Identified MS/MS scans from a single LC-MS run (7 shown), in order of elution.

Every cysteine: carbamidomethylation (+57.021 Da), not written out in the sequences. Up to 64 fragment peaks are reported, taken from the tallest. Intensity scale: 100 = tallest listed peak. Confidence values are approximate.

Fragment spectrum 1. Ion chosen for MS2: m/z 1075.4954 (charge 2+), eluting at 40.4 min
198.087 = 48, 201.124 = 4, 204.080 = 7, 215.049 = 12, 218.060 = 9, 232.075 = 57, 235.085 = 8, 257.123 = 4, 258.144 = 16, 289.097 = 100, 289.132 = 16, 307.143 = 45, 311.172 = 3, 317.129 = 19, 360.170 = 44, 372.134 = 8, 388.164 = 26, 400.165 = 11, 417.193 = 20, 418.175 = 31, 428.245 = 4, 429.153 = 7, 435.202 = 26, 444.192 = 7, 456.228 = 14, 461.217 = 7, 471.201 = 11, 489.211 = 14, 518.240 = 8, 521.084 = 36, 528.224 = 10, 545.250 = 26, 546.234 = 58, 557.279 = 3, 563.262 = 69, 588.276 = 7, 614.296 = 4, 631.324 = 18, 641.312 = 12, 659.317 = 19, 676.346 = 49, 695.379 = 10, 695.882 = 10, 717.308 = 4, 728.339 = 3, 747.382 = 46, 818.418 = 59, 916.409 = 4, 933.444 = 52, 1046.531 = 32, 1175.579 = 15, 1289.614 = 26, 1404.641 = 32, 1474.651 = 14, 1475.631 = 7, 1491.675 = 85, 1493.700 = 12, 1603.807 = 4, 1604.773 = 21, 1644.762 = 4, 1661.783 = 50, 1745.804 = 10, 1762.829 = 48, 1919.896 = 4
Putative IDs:
1. ACGVTGLSDNELDAAIQQCK, probability 99%
Assigned peaks:
198.087 = 48 unknown, 201.124 = 4 VT internal, 204.080 = 7 a2, 215.049 = 12 unknown, 218.060 = 9 CG internal, 232.075 = 57 b2, 235.085 = 8 unknown, 257.123 = 4 QQ internal, 258.144 = 16 GVT internal, 289.097 = 100 b3, 289.132 = 16 y2-H2O, 307.143 = 45 y2, 311.172 = 3 unknown, 317.129 = 19 CGV internal, 360.170 = 44 a4, 372.134 = 8 unknown, 388.164 = 26 b4, 400.165 = 11 unknown, 417.193 = 20 y3-H2O, 418.175 = 31 y3-NH3, 428.245 = 4 unknown, 429.153 = 7 unknown, 435.202 = 26 y3, 444.192 = 7 unknown, 456.228 = 14 unknown, 461.217 = 7 a5, 471.201 = 11 b5-H2O, 489.211 = 14 b5, 518.240 = 8 a6, 521.084 = 36 unknown, 528.224 = 10 b6-H2O, 545.250 = 26 y4-H2O, 546.234 = 58 b6, 557.279 = 3 unknown, 563.262 = 69 y4, 588.276 = 7 unknown, 614.296 = 4 unknown, 631.324 = 18 a7, 641.312 = 12 b7-H2O, 659.317 = 19 b7, 676.346 = 49 y5, 695.379 = 10 unknown, 695.882 = 10 unknown, 717.308 = 4 unknown, 728.339 = 3 b8-H2O, 747.382 = 46 y6, 818.418 = 59 y7, 916.409 = 4 unknown, 933.444 = 52 y8, 1046.531 = 32 y9, 1175.579 = 15 y10, 1289.614 = 26 y11, 1404.641 = 32 y12, 1474.651 = 14 b15, 1475.631 = 7 unknown, 1491.675 = 85 y13, 1493.700 = 12 unknown, 1603.807 = 4 unknown, 1604.773 = 21 unknown, 1644.762 = 4 y15-NH3, 1661.783 = 50 y15, 1745.804 = 10 y16-NH3, 1762.829 = 48 y16, 1919.896 = 4 unknown

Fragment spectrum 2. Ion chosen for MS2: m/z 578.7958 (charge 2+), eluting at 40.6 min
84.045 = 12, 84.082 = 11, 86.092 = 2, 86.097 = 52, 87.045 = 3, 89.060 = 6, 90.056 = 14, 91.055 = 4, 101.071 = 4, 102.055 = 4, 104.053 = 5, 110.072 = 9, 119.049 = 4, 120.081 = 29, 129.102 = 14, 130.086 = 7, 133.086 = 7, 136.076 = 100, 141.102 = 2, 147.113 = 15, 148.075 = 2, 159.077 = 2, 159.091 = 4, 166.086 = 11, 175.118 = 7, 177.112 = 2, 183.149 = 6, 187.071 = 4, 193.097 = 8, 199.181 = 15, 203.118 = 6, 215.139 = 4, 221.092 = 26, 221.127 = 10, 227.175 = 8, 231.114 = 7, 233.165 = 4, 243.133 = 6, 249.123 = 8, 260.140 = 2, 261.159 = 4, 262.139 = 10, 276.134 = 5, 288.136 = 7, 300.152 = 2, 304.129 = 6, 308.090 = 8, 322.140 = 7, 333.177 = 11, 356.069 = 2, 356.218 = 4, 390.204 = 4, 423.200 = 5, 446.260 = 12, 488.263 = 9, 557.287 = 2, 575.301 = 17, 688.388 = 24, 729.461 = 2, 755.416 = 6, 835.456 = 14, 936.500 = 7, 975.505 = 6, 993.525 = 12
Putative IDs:
1. YGTFIELADK, probability 99%
Assigned peaks:
84.045 = 12 imm E-H2O, 84.082 = 11 imm K-NH3, 86.092 = 2 unknown, 86.097 = 52 imm L/I, 87.045 = 3 unknown, 89.060 = 6 unknown, 90.056 = 14 unknown, 91.055 = 4 unknown, 101.071 = 4 unknown, 102.055 = 4 imm E, 104.053 = 5 unknown, 110.072 = 9 unknown, 119.049 = 4 unknown, 120.081 = 29 imm F, 129.102 = 14 y1-H2O, 130.086 = 7 y1-NH3, 133.086 = 7 unknown, 136.076 = 100 imm Y, 141.102 = 2 unknown, 147.113 = 15 y1, 148.075 = 2 unknown, 159.077 = 2 GT internal, 159.091 = 4 unknown, 166.086 = 11 unknown, 175.118 = 7 unknown, 177.112 = 2 unknown, 183.149 = 6 unknown, 187.071 = 4 AD internal, 193.097 = 8 a2, 199.181 = 15 unknown, 203.118 = 6 unknown, 215.139 = 4 IE-CO internal, 221.092 = 26 b2, 221.127 = 10 TF-CO internal, 227.175 = 8 unknown, 231.114 = 7 TF-H2O internal, 233.165 = 4 FI-CO internal, 243.133 = 6 IE internal, 249.123 = 8 TF internal, 260.140 = 2 unknown, 261.159 = 4 FI internal, 262.139 = 10 y2, 276.134 = 5 unknown, 288.136 = 7 unknown, 300.152 = 2 unknown, 304.129 = 6 b3-H2O, 308.090 = 8 unknown, 322.140 = 7 b3, 333.177 = 11 y3, 356.069 = 2 unknown, 356.218 = 4 IEL internal, 390.204 = 4 FIE internal, 423.200 = 5 unknown, 446.260 = 12 y4, 488.263 = 9 y9-H2O++, 557.287 = 2 y5-H2O, 575.301 = 17 y5, 688.388 = 24 y6, 729.461 = 2 unknown, 755.416 = 6 unknown, 835.456 = 14 y7, 936.500 = 7 y8, 975.505 = 6 y9-H2O, 993.525 = 12 y9

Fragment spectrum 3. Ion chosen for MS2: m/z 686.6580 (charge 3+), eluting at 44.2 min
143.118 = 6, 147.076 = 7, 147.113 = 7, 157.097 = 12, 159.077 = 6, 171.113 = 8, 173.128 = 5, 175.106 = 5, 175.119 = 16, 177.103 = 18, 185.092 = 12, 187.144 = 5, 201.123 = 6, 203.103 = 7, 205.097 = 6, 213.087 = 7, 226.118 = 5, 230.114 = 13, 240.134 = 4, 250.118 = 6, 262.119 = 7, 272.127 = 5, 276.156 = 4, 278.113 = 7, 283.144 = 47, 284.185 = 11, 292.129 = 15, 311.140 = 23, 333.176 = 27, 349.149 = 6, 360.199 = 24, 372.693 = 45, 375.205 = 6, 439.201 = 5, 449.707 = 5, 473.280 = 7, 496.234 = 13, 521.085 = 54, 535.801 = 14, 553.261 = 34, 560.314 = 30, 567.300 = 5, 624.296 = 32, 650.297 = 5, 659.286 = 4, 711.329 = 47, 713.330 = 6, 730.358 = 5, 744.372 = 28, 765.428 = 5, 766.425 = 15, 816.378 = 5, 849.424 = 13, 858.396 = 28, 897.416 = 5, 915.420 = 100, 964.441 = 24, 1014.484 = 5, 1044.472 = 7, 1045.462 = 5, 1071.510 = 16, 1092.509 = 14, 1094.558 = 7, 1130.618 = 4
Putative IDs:
1. YFYQGVGTAGVGFSAGYGEK, probability 99%
Assigned peaks:
143.118 = 6 unknown, 147.076 = 7 unknown, 147.113 = 7 y1, 157.097 = 12 GV internal, 159.077 = 6 GT internal, 171.113 = 8 unknown, 173.128 = 5 unknown, 175.106 = 5 unknown, 175.119 = 16 unknown, 177.103 = 18 GF-CO internal, 185.092 = 12 unknown, 187.144 = 5 unknown, 201.123 = 6 unknown, 203.103 = 7 unknown, 205.097 = 6 GF internal, 213.087 = 7 unknown, 226.118 = 5 unknown, 230.114 = 13 GTA internal, 240.134 = 4 unknown, 250.118 = 6 unknown, 262.119 = 7 unknown, 272.127 = 5 unknown, 276.156 = 4 y2, 278.113 = 7 GYG internal, 283.144 = 47 a2, 284.185 = 11 unknown, 292.129 = 15 YQ internal, 311.140 = 23 b2, 333.176 = 27 y3, 349.149 = 6 YQG internal, 360.199 = 24 unknown, 372.693 = 45 unknown, 375.205 = 6 unknown, 439.201 = 5 unknown, 449.707 = 5 y9-NH3++, 473.280 = 7 unknown, 496.234 = 13 y4, 521.085 = 54 unknown, 535.801 = 14 unknown, 553.261 = 34 y5, 560.314 = 30 unknown, 567.300 = 5 unknown, 624.296 = 32 y6, 650.297 = 5 unknown, 659.286 = 4 b5, 711.329 = 47 y7, 713.330 = 6 unknown, 730.358 = 5 unknown, 744.372 = 28 unknown, 765.428 = 5 unknown, 766.425 = 15 unknown, 816.378 = 5 unknown, 849.424 = 13 unknown, 858.396 = 28 y8, 897.416 = 5 y9-H2O, 915.420 = 100 y9, 964.441 = 24 unknown, 1014.484 = 5 y10, 1044.472 = 7 b10, 1045.462 = 5 unknown, 1071.510 = 16 y11, 1092.509 = 14 unknown, 1094.558 = 7 unknown, 1130.618 = 4 unknown

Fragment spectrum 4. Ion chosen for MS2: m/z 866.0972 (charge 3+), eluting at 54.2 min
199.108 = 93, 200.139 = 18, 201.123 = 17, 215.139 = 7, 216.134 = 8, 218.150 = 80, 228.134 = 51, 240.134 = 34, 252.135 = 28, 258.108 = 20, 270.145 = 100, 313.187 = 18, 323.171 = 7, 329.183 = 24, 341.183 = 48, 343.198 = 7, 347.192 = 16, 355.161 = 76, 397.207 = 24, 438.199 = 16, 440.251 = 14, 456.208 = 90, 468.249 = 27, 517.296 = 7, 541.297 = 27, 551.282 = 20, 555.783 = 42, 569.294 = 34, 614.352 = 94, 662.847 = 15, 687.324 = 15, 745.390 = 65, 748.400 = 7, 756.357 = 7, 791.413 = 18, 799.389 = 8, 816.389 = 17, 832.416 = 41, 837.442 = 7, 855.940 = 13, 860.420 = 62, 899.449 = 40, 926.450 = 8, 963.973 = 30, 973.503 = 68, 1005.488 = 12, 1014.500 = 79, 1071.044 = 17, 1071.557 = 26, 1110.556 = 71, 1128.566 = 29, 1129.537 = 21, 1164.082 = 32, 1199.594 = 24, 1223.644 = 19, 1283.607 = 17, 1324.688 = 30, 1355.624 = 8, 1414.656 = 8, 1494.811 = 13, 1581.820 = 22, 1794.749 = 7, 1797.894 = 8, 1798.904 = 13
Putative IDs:
1. TPAADITESESGLTLHLDMPGLEAK, probability 99%
Assigned peaks:
199.108 = 93 b2, 200.139 = 18 y2-H2O, 201.123 = 17 y2-NH3, 215.139 = 7 IT internal, 216.134 = 8 unknown, 218.150 = 80 y2, 228.134 = 51 unknown, 240.134 = 34 PAA internal, 252.135 = 28 b3-H2O, 258.108 = 20 AAD internal, 270.145 = 100 b3, 313.187 = 18 a4, 323.171 = 7 b4-H2O, 329.183 = 24 y3-H2O, 341.183 = 48 b4, 343.198 = 7 unknown, 347.192 = 16 y3, 355.161 = 76 PAAD internal, 397.207 = 24 PGLE internal, 438.199 = 16 b5-H2O, 440.251 = 14 unknown, 456.208 = 90 b5, 468.249 = 27 PAADI internal, 517.296 = 7 y5, 541.297 = 27 a6, 551.282 = 20 b6-H2O, 555.783 = 42 y10++, 569.294 = 34 b6, 614.352 = 94 y6, 662.847 = 15 y12++, 687.324 = 15 unknown, 745.390 = 65 y7, 748.400 = 7 unknown, 756.357 = 7 unknown, 791.413 = 18 y15++, 799.389 = 8 b8, 816.389 = 17 unknown, 832.416 = 41 y24+++, 837.442 = 7 unknown, 855.940 = 13 y16++, 860.420 = 62 y8, 899.449 = 40 y17++, 926.450 = 8 b18++, 963.973 = 30 y18++, 973.503 = 68 y9, 1005.488 = 12 y19-H2O++, 1014.500 = 79 y19++, 1071.044 = 17 y20++, 1071.557 = 26 unknown, 1110.556 = 71 y10, 1128.566 = 29 y21++, 1129.537 = 21 unknown, 1164.082 = 32 y22++, 1199.594 = 24 y23++, 1223.644 = 19 y11, 1283.607 = 17 unknown, 1324.688 = 30 y12, 1355.624 = 8 b14-H2O, 1414.656 = 8 unknown, 1494.811 = 13 y14, 1581.820 = 22 y15, 1794.749 = 7 unknown, 1797.894 = 8 y17, 1798.904 = 13 y17 isotope

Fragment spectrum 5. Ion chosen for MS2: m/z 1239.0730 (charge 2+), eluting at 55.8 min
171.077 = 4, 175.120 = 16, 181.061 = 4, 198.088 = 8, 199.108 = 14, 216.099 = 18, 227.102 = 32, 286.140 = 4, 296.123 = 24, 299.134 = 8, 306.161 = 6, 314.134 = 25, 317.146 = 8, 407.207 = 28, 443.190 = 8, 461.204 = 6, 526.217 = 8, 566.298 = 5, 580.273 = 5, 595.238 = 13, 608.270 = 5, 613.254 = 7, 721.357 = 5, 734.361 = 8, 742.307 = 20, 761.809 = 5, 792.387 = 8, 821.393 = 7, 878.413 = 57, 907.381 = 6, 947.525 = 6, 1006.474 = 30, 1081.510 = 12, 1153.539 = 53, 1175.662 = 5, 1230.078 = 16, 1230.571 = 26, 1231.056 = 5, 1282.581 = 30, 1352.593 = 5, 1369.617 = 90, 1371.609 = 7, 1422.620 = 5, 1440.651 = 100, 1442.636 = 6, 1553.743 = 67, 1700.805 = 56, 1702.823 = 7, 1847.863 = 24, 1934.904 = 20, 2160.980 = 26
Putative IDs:
1. QSTPESFFLASEFQGSNNVTMR, probability 99%
Assigned peaks:
171.077 = 4 unknown, 175.120 = 16 y1, 181.061 = 4 unknown, 198.088 = 8 b2-H2O, 199.108 = 14 TP internal, 216.099 = 18 b2, 227.102 = 32 PE internal, 286.140 = 4 STP internal, 296.123 = 24 PES-H2O internal, 299.134 = 8 b3-H2O, 306.161 = 6 y2, 314.134 = 25 PES internal, 317.146 = 8 b3, 407.207 = 28 y3, 443.190 = 8 unknown, 461.204 = 6 PESF internal, 526.217 = 8 b5-NH3, 566.298 = 5 unknown, 580.273 = 5 unknown, 595.238 = 13 unknown, 608.270 = 5 PESFF internal, 613.254 = 7 unknown, 721.357 = 5 PESFFL internal, 734.361 = 8 y6, 742.307 = 20 unknown, 761.809 = 5 unknown, 792.387 = 8 unknown, 821.393 = 7 y7, 878.413 = 57 y8, 907.381 = 6 b8-NH3, 947.525 = 6 unknown, 1006.474 = 30 y9, 1081.510 = 12 unknown, 1153.539 = 53 y10, 1175.662 = 5 unknown, 1230.078 = 16 parent-H2O++, 1230.571 = 26 parent-H2O++ isotope, 1231.056 = 5 unknown, 1282.581 = 30 y11, 1352.593 = 5 y12-NH3, 1369.617 = 90 y12, 1371.609 = 7 unknown, 1422.620 = 5 unknown, 1440.651 = 100 y13, 1442.636 = 6 unknown, 1553.743 = 67 y14, 1700.805 = 56 y15, 1702.823 = 7 unknown, 1847.863 = 24 y16, 1934.904 = 20 y17, 2160.980 = 26 unknown

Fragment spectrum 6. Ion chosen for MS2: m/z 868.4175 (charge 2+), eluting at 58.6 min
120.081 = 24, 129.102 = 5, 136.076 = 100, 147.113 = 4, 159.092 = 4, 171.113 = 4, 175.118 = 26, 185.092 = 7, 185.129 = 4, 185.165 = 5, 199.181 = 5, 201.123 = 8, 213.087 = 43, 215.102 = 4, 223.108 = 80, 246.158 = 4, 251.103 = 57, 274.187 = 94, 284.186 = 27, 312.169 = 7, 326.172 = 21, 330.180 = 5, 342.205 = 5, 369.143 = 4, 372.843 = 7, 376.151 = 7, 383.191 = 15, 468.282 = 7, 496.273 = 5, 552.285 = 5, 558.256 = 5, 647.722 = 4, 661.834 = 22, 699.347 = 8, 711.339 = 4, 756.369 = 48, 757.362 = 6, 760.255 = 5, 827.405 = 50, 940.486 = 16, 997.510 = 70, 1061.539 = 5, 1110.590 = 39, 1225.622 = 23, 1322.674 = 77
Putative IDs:
1. SYYPDLGLAGFYDVR, probability 99%
Assigned peaks:
120.081 = 24 imm F, 129.102 = 5 unknown, 136.076 = 100 imm Y, 147.113 = 4 unknown, 159.092 = 4 unknown, 171.113 = 4 LG internal, 175.118 = 26 y1, 185.092 = 7 PD-CO internal, 185.129 = 4 LA internal, 185.165 = 5 unknown, 199.181 = 5 unknown, 201.123 = 8 unknown, 213.087 = 43 PD internal, 215.102 = 4 DV internal, 223.108 = 80 a2, 246.158 = 4 unknown, 251.103 = 57 b2, 274.187 = 94 y2, 284.186 = 27 unknown, 312.169 = 7 unknown, 326.172 = 21 PDL internal, 330.180 = 5 unknown, 342.205 = 5 unknown, 369.143 = 4 unknown, 372.843 = 7 unknown, 376.151 = 7 YPD internal, 383.191 = 15 PDLG internal, 468.282 = 7 unknown, 496.273 = 5 PDLGL internal, 552.285 = 5 unknown, 558.256 = 5 unknown, 647.722 = 4 unknown, 661.834 = 22 y12++, 699.347 = 8 y5, 711.339 = 4 unknown, 756.369 = 48 y6, 757.362 = 6 unknown, 760.255 = 5 unknown, 827.405 = 50 y7, 940.486 = 16 y8, 997.510 = 70 y9, 1061.539 = 5 unknown, 1110.590 = 39 y10, 1225.622 = 23 y11, 1322.674 = 77 y12

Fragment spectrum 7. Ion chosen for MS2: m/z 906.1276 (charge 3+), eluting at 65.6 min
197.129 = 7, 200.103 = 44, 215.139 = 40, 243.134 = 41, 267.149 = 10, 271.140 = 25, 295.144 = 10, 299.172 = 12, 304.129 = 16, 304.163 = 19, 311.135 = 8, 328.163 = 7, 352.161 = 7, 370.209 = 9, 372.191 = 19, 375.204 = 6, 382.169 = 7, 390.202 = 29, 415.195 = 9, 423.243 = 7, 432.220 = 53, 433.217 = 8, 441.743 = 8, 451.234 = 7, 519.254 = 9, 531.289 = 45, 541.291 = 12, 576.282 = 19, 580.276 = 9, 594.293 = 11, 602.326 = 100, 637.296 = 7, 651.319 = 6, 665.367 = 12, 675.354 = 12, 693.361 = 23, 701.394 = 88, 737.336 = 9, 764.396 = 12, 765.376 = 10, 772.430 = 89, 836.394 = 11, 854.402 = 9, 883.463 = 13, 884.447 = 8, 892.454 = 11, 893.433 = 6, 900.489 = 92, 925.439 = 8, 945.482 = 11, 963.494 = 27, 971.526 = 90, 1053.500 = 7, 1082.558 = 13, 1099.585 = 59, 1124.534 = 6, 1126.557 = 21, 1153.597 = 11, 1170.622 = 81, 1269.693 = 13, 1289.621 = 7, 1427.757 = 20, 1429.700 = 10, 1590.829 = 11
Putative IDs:
1. EIFFGVAQAYYGTVAQAQAVAVQER, probability 99%
Assigned peaks:
197.129 = 7 unknown, 200.103 = 44 AQ internal, 215.139 = 40 a2, 243.134 = 41 b2, 267.149 = 10 FF-CO internal, 271.140 = 25 AQA internal, 295.144 = 10 FF internal, 299.172 = 12 VAQ internal, 304.129 = 16 unknown, 304.163 = 19 y2, 311.135 = 8 unknown, 328.163 = 7 QAQ internal, 352.161 = 7 unknown, 370.209 = 9 VAQA internal, 372.191 = 19 b3-H2O, 375.204 = 6 FGVA internal, 382.169 = 7 unknown, 390.202 = 29 b3, 415.195 = 9 y3-NH3, 423.243 = 7 unknown, 432.220 = 53 y3, 433.217 = 8 unknown, 441.743 = 8 y8-H2O++, 451.234 = 7 FFGV internal, 519.254 = 9 unknown, 531.289 = 45 y4, 541.291 = 12 y10-H2O++, 576.282 = 19 b5-H2O, 580.276 = 9 unknown, 594.293 = 11 b5, 602.326 = 100 y5, 637.296 = 7 unknown, 651.319 = 6 unknown, 665.367 = 12 a6, 675.354 = 12 b6-H2O, 693.361 = 23 b6, 701.394 = 88 y6, 737.336 = 9 unknown, 764.396 = 12 b7, 765.376 = 10 unknown, 772.430 = 89 y7, 836.394 = 11 unknown, 854.402 = 9 unknown, 883.463 = 13 y8-NH3, 884.447 = 8 unknown, 892.454 = 11 b8, 893.433 = 6 unknown, 900.489 = 92 y8, 925.439 = 8 unknown, 945.482 = 11 b9-H2O, 963.494 = 27 b9, 971.526 = 90 y9, 1053.500 = 7 unknown, 1082.558 = 13 y10-NH3, 1099.585 = 59 y10, 1124.534 = 6 unknown, 1126.557 = 21 b10, 1153.597 = 11 y11-NH3, 1170.622 = 81 y11, 1269.693 = 13 y12, 1289.621 = 7 b11, 1427.757 = 20 y14, 1429.700 = 10 unknown, 1590.829 = 11 y15

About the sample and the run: Source species: Myxococcus xanthus DK 1622. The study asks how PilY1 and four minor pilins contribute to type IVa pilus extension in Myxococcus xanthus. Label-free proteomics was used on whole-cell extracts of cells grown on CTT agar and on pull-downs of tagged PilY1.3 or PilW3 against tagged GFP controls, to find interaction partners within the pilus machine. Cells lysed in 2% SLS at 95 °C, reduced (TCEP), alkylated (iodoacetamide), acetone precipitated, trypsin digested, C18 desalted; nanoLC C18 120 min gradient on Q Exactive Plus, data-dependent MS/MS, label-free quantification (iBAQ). Sample conditions: strain: DK1622 derivative. The digesting enzyme was trypsin.